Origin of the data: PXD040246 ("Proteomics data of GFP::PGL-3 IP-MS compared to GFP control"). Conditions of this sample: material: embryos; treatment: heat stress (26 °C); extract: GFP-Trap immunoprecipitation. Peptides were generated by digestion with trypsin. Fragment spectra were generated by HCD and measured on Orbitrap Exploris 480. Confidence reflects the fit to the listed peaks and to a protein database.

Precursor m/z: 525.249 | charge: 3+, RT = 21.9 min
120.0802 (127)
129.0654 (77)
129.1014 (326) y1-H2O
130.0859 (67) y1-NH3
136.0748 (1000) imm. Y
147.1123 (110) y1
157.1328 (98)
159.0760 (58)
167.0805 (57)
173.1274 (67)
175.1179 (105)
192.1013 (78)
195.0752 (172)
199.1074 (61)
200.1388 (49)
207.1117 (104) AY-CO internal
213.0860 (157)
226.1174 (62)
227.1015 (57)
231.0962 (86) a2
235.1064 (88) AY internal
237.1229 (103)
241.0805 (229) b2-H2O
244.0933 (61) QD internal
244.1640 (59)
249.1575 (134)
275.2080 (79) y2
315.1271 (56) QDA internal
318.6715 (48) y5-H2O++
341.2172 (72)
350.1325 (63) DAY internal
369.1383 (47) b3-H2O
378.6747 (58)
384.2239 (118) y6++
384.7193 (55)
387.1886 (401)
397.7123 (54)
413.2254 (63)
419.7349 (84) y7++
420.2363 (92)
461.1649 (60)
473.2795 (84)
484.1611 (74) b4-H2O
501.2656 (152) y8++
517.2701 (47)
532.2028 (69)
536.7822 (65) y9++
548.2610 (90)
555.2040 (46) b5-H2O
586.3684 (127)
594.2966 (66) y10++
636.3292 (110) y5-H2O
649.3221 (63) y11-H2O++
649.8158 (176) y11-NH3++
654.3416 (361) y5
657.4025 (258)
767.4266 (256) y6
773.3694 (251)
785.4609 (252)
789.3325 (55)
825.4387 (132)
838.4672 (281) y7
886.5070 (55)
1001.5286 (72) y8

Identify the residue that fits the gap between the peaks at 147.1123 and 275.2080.
That is a gap of 128.0957, so it matches lysine (K) (residue mass 128.0950).

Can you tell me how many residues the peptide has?
Peptide length = 13 residues.

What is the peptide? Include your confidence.
1) EEQDAYAIESYKK: high, 99%

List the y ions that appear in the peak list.
y1, y2, y5, y6, y7, y8, y9 and y10.

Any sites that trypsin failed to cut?
1; cleavage was missed after K12.

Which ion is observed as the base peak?
At m/z 136.0748 the ion is imm. Y, which denotes the immonium ion of tyrosine.

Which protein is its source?
Acetyl-CoA C-acetyltransferase (CELE_T02G5.7, Q22101), residues 173 to 185.